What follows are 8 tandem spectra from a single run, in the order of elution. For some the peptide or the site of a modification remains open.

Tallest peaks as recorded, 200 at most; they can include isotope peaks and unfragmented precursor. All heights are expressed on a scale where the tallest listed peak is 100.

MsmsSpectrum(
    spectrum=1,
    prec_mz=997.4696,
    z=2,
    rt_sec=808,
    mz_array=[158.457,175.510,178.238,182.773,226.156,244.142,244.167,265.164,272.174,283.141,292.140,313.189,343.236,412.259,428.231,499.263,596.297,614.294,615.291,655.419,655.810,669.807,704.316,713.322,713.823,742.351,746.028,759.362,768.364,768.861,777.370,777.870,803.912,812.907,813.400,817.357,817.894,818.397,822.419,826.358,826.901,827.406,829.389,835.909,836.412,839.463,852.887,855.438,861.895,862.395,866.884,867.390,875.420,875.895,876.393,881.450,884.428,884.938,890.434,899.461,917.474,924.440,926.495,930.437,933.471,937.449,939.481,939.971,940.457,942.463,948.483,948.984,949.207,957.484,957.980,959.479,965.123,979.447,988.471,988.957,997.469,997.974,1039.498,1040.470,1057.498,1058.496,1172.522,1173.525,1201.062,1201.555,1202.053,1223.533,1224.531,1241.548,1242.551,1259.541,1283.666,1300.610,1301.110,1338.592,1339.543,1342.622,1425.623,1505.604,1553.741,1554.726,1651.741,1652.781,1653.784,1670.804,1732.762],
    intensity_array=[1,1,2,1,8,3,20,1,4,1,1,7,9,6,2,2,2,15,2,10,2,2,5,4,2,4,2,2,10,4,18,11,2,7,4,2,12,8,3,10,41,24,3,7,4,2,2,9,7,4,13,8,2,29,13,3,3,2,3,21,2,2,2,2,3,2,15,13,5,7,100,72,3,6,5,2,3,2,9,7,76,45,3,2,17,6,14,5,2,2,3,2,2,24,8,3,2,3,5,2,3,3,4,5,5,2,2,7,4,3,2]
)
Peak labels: [(244.167, "y2"), (343.236, "y3"), (655.419, "y6"), (822.419, "y7"), (937.449, "y8"), (244.142, "b2"), (428.231, "b4"), (499.263, "b5"), (614.294, "b6"), (742.351, "b7"), (829.389, "b8"), (942.463, "b9"), (1057.498, "b10"), (1172.522, "b11"), (1339.543, "b12"), (826.358, "b15(2+)"), (875.895, "b16(2+)"), (226.156, "y2-H2O"), (839.463, "y8-H3PO4"), (1039.498, "b10-H2O"), (1040.470, "b10-NH3"), (1241.548, "b12-H3PO4"), (1338.592, "b13-H3PO4"), (669.807, "b13-H3PO4(2+)"), (1425.623, "b14-H3PO4"), (1505.604, "b14-H2O"), (713.322, "b14-H3PO4(2+)"), (1553.741, "b15-H3PO4"), (777.370, "b15-H3PO4(2+)"), (817.357, "b15-H2O(2+)"), (1652.781, "b16-H3PO4"), (1732.762, "b16-H2O"), (826.901, "b16-H3PO4(2+)"), (866.884, "b16-H2O(2+)"), (875.420, "b17-H3PO4(2+)"), (948.483, "parent-H3PO4(2+)"), (988.471, "parent-H2O(2+)"), (988.957, "parent-NH3(2+)"), (997.469, "parent(2+)"), (313.189, "int PSK"), (412.259, "int PSKV"), (713.823, "b14-H3PO4(2+) iso1"), (777.870, "b15-H3PO4(2+) iso1"), (827.406, "b16-H3PO4(2+) iso1"), (867.390, "b16-H2O(2+) iso1"), (876.393, "b16(2+) iso1"), (948.984, "parent-H3PO4(2+) iso1"), (997.974, "parent(2+) iso1"), (1058.496, "b10 iso1"), (1173.525, "b11 iso1"), (1242.551, "b12-H3PO4 iso1"), (1653.784, "b16-H3PO4 iso1")]
ID: RSPSADQSLDDS[Phospho]PSKVPK
Confidence in the match: 99%

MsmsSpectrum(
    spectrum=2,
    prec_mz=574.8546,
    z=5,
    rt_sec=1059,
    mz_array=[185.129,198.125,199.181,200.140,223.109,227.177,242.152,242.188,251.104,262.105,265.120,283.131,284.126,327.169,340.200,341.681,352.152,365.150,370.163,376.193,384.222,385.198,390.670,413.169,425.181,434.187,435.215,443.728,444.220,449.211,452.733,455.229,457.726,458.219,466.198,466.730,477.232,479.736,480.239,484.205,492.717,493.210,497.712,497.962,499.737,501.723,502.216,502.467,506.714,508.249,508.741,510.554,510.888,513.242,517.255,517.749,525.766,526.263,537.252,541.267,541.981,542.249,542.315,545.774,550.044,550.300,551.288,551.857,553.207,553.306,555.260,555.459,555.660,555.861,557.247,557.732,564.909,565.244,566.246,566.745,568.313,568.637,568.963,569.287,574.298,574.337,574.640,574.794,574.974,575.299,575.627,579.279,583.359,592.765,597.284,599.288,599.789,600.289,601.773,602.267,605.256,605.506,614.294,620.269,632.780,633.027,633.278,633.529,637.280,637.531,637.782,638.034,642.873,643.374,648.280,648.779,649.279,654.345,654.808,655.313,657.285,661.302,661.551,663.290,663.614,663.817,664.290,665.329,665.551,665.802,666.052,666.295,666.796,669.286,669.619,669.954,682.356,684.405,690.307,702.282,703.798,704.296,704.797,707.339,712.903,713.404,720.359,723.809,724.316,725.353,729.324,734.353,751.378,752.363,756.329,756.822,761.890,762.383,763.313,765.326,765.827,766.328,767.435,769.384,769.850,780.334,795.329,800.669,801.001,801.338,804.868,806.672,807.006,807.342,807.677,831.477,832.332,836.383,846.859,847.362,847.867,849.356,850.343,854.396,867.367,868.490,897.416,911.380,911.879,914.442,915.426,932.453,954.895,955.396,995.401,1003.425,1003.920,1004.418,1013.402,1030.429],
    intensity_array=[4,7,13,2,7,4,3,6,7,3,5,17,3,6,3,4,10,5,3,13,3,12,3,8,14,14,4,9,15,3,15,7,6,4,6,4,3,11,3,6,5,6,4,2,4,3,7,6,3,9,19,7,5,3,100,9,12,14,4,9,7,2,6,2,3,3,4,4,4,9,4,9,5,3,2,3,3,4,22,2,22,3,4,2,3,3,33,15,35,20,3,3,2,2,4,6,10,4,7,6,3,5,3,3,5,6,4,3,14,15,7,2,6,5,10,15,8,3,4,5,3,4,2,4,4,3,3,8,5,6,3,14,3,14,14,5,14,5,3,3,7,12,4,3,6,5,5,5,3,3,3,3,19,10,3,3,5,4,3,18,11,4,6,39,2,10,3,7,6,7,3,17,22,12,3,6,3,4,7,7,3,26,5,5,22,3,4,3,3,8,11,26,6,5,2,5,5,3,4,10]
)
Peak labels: [(262.105, "y2"), (477.232, "y4"), (614.294, "y5"), (729.324, "y6"), (479.736, "y8(2+)"), (537.252, "y9(2+)"), (601.773, "y10(2+)"), (666.295, "y11(2+)"), (723.809, "y12(2+)"), (227.177, "b2"), (767.435, "b7"), (384.222, "b7(2+)"), (592.765, "y10-H2O(2+)"), (657.285, "y11-H2O(2+)"), (765.326, "y13-H3PO4(2+)"), (846.859, "y14-H3PO4(2+)"), (911.380, "y15-H3PO4(2+)"), (954.895, "y16-H3PO4(2+)"), (1003.425, "y17-H3PO4(2+)"), (199.181, "a2"), (555.260, "parent-H3PO4(5+)"), (480.239, "y8(2+) iso1"), (555.459, "parent-H3PO4(5+) iso1"), (555.660, "parent-H3PO4(5+) iso2"), (555.861, "parent-H3PO4(5+) iso3"), (666.796, "y11(2+) iso1"), (724.316, "y12(2+) iso1"), (765.827, "y13-H3PO4(2+) iso1"), (766.328, "y13-H3PO4(2+) iso2"), (847.362, "y14-H3PO4(2+) iso1"), (847.867, "y14-H3PO4(2+) iso2"), (911.879, "y15-H3PO4(2+) iso1"), (955.396, "y16-H3PO4(2+) iso1"), (1003.920, "y17-H3PO4(2+) iso1"), (1004.418, "y17-H3PO4(2+) iso2")]
ID: LLKPGEEPSEYT[Phospho]DEEDTKDHSKQD
Confidence in the match: 80%
Other possibilities: LLKPGEEPS[Phospho]EYTDEEDTKDHSKQD (5%)
The peaks do not settle the modification site.

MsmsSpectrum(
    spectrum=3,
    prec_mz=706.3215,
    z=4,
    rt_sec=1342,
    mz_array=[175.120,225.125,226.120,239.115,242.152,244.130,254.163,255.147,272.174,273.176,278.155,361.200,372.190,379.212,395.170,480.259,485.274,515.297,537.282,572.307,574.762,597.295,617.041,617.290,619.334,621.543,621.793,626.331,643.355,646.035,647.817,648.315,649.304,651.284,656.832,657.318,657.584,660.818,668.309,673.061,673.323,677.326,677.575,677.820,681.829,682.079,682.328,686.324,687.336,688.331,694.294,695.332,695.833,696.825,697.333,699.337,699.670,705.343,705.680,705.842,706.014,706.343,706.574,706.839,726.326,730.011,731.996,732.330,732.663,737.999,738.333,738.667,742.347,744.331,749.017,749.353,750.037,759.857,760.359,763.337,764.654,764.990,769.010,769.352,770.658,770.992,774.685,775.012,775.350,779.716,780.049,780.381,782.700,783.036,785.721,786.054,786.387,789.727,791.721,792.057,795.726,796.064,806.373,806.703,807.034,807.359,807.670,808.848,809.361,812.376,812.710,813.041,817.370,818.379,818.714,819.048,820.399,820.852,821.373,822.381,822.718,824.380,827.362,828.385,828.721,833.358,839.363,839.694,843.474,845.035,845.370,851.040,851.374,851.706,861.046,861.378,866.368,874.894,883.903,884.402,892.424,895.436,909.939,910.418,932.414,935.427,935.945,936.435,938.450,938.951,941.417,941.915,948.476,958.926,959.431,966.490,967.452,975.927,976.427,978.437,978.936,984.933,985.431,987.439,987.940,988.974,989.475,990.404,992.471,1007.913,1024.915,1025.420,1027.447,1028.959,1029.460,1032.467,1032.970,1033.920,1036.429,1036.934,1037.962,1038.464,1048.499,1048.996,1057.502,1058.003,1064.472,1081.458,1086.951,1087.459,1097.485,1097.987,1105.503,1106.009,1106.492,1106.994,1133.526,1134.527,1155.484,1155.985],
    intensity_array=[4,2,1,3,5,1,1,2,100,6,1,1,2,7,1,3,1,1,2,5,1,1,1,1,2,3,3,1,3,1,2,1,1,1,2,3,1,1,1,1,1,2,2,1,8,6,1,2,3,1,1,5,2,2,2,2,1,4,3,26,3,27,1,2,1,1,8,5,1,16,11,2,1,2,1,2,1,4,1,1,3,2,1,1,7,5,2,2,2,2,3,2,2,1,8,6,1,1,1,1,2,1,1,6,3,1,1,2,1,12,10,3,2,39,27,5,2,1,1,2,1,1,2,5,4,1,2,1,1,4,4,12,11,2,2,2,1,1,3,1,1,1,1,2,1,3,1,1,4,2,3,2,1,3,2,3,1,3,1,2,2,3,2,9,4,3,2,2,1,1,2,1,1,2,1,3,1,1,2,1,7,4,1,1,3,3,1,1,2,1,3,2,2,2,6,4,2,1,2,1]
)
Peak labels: [(175.120, "y1"), (272.174, "y2"), (515.297, "y4"), (643.355, "y5"), (843.474, "y7"), (861.046, "y23(3+)"), (646.035, "y23(4+)"), (242.152, "b2"), (379.212, "b3"), (480.259, "b4"), (537.282, "b5"), (820.399, "b8"), (935.427, "b9"), (660.818, "b13(2+)"), (990.404, "b18(2+)"), (1033.920, "b19(2+)"), (851.040, "b23(3+)"), (254.163, "y2-H2O"), (255.147, "y2-NH3"), (626.331, "y5-NH3"), (619.334, "y11-H3PO4(2+)"), (895.436, "y16-H3PO4(2+)"), (225.125, "b2-NH3"), (361.200, "b3-H2O"), (695.332, "b14-H3PO4(2+)"), (827.362, "b16-H3PO4(2+)"), (883.903, "b17-H3PO4(2+)"), (941.417, "b18-H3PO4(2+)"), (984.933, "b19-H3PO4(2+)"), (1024.915, "b19-H2O(2+)"), (1081.458, "b20-H2O(2+)"), (1105.503, "b21-H3PO4(2+)"), (681.829, "parent-H3PO4(4+)"), (226.120, "int GPA"), (239.115, "int HT"), (244.130, "int KD"), (372.190, "int QKD"), (485.274, "int IQKD"), (273.176, "y2 iso1"), (682.079, "parent-H3PO4(4+) iso1"), (682.328, "parent-H3PO4(4+) iso2"), (695.833, "b14-H3PO4(2+) iso1"), (851.374, "b23(3+) iso1"), (851.706, "b23(3+) iso2"), (861.378, "y23(3+) iso1"), (884.402, "b17-H3PO4(2+) iso1"), (936.435, "b9 iso1"), (941.915, "b18-H3PO4(2+) iso1"), (985.431, "b19-H3PO4(2+) iso1"), (1025.420, "b19-H2O(2+) iso1"), (1106.009, "b21-H3PO4(2+) iso1")]
ID: LQHTGPADDGATRS[Phospho]PS[Phospho]IDSIQKDPR
Confidence in the match: 90%
Other possibilities: LQHTGPADDGAT[Phospho]RSPS[Phospho]IDSIQKDPR (5%)
The peaks do not settle the modification site.

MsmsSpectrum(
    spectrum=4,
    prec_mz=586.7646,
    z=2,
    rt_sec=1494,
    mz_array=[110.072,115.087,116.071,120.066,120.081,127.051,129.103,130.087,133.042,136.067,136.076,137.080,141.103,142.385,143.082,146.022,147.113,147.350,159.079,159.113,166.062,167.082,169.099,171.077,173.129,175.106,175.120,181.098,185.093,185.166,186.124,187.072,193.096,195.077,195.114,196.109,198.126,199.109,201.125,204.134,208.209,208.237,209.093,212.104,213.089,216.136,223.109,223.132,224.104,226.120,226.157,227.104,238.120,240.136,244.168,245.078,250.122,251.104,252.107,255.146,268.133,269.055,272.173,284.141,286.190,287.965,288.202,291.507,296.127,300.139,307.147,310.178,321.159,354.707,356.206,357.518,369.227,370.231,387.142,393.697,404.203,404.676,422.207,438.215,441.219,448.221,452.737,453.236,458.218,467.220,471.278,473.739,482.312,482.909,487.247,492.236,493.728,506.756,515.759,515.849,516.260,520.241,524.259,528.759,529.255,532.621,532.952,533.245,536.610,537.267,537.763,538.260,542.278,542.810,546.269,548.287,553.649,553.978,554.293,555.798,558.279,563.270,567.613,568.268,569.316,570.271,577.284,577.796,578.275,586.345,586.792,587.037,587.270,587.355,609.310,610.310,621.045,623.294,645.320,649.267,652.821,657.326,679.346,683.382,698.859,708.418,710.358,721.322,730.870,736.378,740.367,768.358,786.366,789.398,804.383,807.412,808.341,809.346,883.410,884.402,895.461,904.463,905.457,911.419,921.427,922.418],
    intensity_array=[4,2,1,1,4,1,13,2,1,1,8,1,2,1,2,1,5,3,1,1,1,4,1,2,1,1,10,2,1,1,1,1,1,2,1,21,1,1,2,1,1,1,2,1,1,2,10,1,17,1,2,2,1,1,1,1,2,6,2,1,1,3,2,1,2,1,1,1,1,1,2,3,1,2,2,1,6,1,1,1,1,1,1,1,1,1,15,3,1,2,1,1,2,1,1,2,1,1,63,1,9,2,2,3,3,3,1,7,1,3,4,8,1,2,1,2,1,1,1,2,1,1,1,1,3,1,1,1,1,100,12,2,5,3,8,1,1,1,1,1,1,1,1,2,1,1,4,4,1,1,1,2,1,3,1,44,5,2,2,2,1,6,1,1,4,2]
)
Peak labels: [(147.113, "y1"), (310.178, "y2"), (441.219, "y3"), (609.310, "y5"), (710.358, "y6"), (807.412, "y7"), (904.463, "y8"), (452.737, "y8(2+)"), (269.055, "b2"), (129.103, "y1-H2O"), (130.087, "y1-NH3"), (789.398, "y7-H2O"), (487.247, "y9-H3PO4(2+)"), (171.077, "b2-H3PO4"), (268.133, "b3-H3PO4"), (300.139, "int PAM"), (136.076, "imm Y"), (137.080, "imm Y iso1"), (453.236, "y8(2+) iso1"), (610.310, "y5 iso1")]
ID: TS[Phospho]PPTPAMYK
Confidence in the match: 75%
Other possibilities: T[Phospho]SPPTPAMYK (10%)
The peaks do not settle the modification site.

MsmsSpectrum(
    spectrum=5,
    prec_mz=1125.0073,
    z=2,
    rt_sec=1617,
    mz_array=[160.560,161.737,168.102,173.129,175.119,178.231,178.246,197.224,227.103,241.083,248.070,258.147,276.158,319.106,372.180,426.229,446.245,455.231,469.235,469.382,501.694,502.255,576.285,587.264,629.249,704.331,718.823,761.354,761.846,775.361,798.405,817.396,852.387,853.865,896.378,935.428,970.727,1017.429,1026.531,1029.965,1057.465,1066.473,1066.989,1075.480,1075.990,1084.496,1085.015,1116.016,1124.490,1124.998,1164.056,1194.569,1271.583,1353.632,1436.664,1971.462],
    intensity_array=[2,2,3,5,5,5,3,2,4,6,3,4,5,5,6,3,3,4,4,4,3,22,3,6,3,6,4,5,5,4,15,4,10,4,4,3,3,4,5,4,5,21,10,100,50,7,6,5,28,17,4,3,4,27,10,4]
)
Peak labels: [(276.158, "y2"), (502.255, "y4"), (775.361, "y7"), (1353.632, "y13"), (372.180, "b3"), (587.264, "b5"), (896.378, "b7"), (258.147, "y2-H2O"), (1436.664, "y14-H3PO4"), (241.083, "b2-H2O"), (798.405, "b7-H3PO4"), (1116.016, "parent-H2O(2+)")]
ID: [Acetyl]-SELNTKT[Phospho]PPAANQASDPEEK
Confidence in the match: 90%

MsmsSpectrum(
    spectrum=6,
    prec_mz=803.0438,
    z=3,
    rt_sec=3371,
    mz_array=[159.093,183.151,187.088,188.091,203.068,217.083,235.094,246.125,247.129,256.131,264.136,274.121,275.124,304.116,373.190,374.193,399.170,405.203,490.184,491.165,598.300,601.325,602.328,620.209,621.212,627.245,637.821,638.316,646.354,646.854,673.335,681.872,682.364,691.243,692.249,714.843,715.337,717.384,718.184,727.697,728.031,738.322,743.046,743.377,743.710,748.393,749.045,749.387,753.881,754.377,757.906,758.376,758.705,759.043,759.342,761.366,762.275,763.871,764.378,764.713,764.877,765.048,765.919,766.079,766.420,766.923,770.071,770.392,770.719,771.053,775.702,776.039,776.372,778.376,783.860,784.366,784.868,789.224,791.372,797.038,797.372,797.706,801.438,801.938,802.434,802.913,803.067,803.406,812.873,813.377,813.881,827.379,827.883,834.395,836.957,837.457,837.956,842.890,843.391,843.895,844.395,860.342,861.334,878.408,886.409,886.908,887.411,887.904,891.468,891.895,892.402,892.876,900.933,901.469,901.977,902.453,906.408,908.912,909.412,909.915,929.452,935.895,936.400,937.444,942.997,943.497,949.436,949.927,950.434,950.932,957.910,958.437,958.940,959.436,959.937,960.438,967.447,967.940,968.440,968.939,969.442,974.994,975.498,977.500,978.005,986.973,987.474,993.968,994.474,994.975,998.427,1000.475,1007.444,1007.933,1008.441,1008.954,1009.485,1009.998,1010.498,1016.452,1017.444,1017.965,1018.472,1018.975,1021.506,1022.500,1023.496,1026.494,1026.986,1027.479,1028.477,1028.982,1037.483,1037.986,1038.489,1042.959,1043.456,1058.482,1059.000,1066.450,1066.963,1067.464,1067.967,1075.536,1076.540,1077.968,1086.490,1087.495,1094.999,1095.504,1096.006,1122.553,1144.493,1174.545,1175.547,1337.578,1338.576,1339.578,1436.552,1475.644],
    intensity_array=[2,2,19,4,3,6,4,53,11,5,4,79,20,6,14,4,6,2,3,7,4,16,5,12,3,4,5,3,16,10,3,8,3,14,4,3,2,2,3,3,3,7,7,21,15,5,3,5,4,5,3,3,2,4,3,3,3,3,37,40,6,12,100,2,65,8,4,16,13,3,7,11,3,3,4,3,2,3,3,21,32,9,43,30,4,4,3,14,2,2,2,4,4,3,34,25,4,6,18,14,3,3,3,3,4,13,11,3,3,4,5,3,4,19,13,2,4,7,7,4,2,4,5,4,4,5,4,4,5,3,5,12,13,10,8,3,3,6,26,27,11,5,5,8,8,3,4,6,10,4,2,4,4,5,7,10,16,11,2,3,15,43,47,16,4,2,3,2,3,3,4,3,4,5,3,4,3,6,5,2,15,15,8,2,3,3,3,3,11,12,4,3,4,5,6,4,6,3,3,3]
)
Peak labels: [(891.468, "y8"), (646.354, "y11(2+)"), (681.872, "y12(2+)"), (717.384, "y13(2+)"), (765.919, "y14(2+)"), (801.438, "y15(2+)"), (836.957, "y16(2+)"), (901.469, "y17(2+)"), (974.994, "y18(2+)"), (1058.482, "y19(2+)"), (942.997, "y18-CH4SO(2+)"), (1026.494, "y19-CH4SO(2+)"), (274.121, "b2-H2O"), (718.184, "b5-NH3"), (789.224, "b6-NH3"), (967.940, "b18-H3PO4(2+)"), (1007.933, "b18-H2O(2+)"), (1008.441, "b18-NH3(2+)"), (264.136, "a2"), (770.392, "parent-H3PO4(3+)"), (797.038, "parent-H2O(3+)"), (275.124, "b2-H2O iso1"), (646.854, "y11(2+) iso1"), (766.420, "y14(2+) iso1"), (766.923, "y14(2+) iso2"), (770.719, "parent-H3PO4(3+) iso1"), (771.053, "parent-H3PO4(3+) iso2"), (797.372, "parent-H2O(3+) iso1"), (797.706, "parent-H2O(3+) iso2"), (801.938, "y15(2+) iso1"), (802.434, "y15(2+) iso2"), (837.457, "y16(2+) iso1"), (837.956, "y16(2+) iso2"), (901.977, "y17(2+) iso1"), (943.497, "y18-CH4SO(2+) iso1"), (975.498, "y18(2+) iso1")]
ID: QYS[Phospho]M[Oxidation]EAAPAAPFRPSQGFLSR
Confidence in the match: 80%
Other possibilities: QY[Phospho]SM[Oxidation]EAAPAAPFRPSQGFLSR (20%)
The peaks do not settle the modification site.

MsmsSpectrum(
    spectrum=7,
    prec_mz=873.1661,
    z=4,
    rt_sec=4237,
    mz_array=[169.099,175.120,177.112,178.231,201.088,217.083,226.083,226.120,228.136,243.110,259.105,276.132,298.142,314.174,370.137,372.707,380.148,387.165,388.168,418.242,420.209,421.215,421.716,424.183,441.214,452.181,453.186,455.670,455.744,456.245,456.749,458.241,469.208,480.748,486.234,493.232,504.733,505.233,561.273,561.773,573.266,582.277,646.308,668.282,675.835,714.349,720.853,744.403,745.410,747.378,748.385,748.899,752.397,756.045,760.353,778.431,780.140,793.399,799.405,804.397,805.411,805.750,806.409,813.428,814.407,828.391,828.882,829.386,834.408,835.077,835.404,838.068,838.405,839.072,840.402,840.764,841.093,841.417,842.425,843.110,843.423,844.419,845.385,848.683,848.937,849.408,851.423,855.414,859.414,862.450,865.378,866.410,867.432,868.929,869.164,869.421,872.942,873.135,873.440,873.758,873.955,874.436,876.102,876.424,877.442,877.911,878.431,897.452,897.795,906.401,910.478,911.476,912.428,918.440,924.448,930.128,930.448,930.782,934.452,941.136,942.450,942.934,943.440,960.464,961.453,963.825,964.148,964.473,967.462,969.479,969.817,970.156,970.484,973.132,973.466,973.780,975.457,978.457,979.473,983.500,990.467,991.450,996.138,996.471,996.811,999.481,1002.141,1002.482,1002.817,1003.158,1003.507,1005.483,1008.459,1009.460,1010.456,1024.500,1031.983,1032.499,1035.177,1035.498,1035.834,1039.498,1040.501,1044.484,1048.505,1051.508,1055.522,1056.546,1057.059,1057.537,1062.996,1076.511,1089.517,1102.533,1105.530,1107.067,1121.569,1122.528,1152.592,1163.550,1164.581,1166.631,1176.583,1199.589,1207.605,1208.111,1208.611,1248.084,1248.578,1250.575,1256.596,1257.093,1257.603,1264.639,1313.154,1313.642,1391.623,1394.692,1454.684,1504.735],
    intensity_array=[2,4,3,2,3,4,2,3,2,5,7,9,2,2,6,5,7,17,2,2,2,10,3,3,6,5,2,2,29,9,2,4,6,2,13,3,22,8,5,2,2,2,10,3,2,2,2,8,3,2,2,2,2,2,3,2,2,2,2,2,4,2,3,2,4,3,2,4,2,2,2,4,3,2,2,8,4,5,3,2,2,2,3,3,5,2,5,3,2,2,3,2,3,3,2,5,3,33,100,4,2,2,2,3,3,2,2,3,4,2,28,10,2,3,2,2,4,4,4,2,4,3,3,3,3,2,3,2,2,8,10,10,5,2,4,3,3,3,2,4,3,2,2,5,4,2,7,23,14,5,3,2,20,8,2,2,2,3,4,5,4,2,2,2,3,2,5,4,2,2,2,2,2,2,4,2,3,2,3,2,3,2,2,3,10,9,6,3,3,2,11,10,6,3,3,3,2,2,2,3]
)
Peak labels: [(175.120, "y1"), (418.242, "y3"), (744.403, "y6"), (372.707, "y6(2+)"), (1008.459, "y8"), (504.733, "y8(2+)"), (561.273, "y9(2+)"), (1250.575, "y10"), (975.457, "y16(2+)"), (1105.530, "y18(2+)"), (1256.596, "y21(2+)"), (838.068, "y21(3+)"), (1313.154, "y22(2+)"), (930.128, "y23(3+)"), (973.132, "y24(3+)"), (1002.141, "y25(3+)"), (1035.177, "y26(3+)"), (259.105, "b3"), (387.165, "b4"), (486.234, "b5"), (573.266, "b6"), (865.378, "b8"), (978.457, "b9"), (813.428, "y7-H3PO4"), (910.478, "y8-H3PO4"), (455.744, "y8-H3PO4(2+)"), (845.385, "y14-NH3(2+)"), (1056.546, "y18-H3PO4(2+)"), (1107.067, "y19-H3PO4(2+)"), (1207.605, "y21-H3PO4(2+)"), (1248.084, "y21-NH3(2+)"), (370.137, "b4-NH3"), (469.208, "b5-NH3"), (458.241, "a5"), (217.083, "int SE"), (228.136, "int QV"), (243.110, "int NQ"), (380.148, "int SEY"), (493.232, "int SEYI"), (388.168, "b4 iso1"), (456.245, "y8-H3PO4(2+) iso1"), (456.749, "y8-H3PO4(2+) iso2"), (505.233, "y8(2+) iso1"), (561.773, "y9(2+) iso1"), (745.410, "y6 iso1"), (838.405, "y21(3+) iso1"), (911.476, "y8-H3PO4 iso1"), (973.466, "y24(3+) iso1"), (1002.482, "y25(3+) iso1"), (1002.817, "y25(3+) iso2"), (1003.158, "y25(3+) iso3"), (1009.460, "y8 iso1"), (1010.456, "y8 iso2"), (1208.111, "y21-H3PO4(2+) iso1"), (1208.611, "y21-H3PO4(2+) iso2"), (1248.578, "y21-NH3(2+) iso1"), (1257.093, "y21(2+) iso1"), (1257.603, "y21(2+) iso2")]
ID: SGNQVSEYISNTFLDKQNDVEIPS[Phospho]PTQKDR
Confidence in the match: 90%

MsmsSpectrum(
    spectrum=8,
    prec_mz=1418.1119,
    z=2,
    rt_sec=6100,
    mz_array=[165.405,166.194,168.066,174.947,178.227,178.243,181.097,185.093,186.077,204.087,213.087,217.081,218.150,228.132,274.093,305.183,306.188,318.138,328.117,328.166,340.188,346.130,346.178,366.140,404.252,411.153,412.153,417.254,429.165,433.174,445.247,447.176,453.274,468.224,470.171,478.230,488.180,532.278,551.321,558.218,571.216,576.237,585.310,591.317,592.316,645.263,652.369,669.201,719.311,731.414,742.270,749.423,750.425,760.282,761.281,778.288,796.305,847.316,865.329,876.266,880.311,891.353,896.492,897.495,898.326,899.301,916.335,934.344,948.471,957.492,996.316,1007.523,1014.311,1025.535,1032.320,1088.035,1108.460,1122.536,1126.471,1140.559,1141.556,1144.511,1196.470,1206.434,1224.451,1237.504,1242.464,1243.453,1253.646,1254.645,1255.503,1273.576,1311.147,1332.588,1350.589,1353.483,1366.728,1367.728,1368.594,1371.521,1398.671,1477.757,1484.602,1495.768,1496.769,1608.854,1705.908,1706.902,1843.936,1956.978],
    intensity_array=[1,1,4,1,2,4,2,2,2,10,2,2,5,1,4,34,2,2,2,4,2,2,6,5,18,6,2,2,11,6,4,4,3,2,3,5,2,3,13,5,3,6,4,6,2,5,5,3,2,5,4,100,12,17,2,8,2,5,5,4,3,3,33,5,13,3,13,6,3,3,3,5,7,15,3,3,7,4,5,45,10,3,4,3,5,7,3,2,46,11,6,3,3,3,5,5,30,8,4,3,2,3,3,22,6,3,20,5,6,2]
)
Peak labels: [(218.150, "y2"), (305.183, "y3"), (404.252, "y4"), (551.321, "y5"), (652.369, "y6"), (749.423, "y7"), (896.492, "y8"), (1025.535, "y9"), (1140.559, "y10"), (1253.646, "y11"), (1366.728, "y12"), (1495.768, "y13"), (1608.854, "y14"), (1705.908, "y15"), (217.081, "b2"), (346.130, "b3"), (447.176, "b4"), (796.305, "b7"), (731.414, "y7-H2O"), (1007.523, "y9-H2O"), (1477.757, "y13-H2O"), (328.117, "b3-H2O"), (429.165, "b4-H2O"), (576.237, "b5-H2O"), (778.288, "b7-H2O"), (865.329, "b8-H3PO4"), (1032.320, "b9-H3PO4"), (1242.464, "b11-H3PO4"), (1484.602, "b13-H3PO4"), (328.166, "int FPT-H2O"), (340.188, "int PIE"), (346.178, "int FPT"), (445.247, "int PTFV"), (453.274, "int PIEI"), (532.278, "int PTFVS"), (306.188, "y3 iso1"), (750.425, "y7 iso1"), (897.495, "y8 iso1"), (1141.556, "y10 iso1"), (1254.645, "y11 iso1"), (1367.728, "y12 iso1"), (1496.769, "y13 iso1"), (1706.902, "y15 iso1")]
ID: ESETFSDS[Phospho]S[Phospho]PIEIIDEFPTFVSAK
Confidence in the match: 55%
Other possibilities: ESETFS[Phospho]DSS[Phospho]PIEIIDEFPTFVSAK (35%)
The peaks do not settle the modification site.

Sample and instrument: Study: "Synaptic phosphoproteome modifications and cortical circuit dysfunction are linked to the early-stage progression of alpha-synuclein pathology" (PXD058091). Sample from Mus musculus. Sample details: strain: C57; material: sensorimotor cortex homogenate; treatment: alpha-synuclein preformed fibrils; time: 3 months post-injection; extract: phosphopeptide enrichment (PolyMAC). Proteolysis: trypsin. Setup: Orbitrap Fusion Lumos, HCD.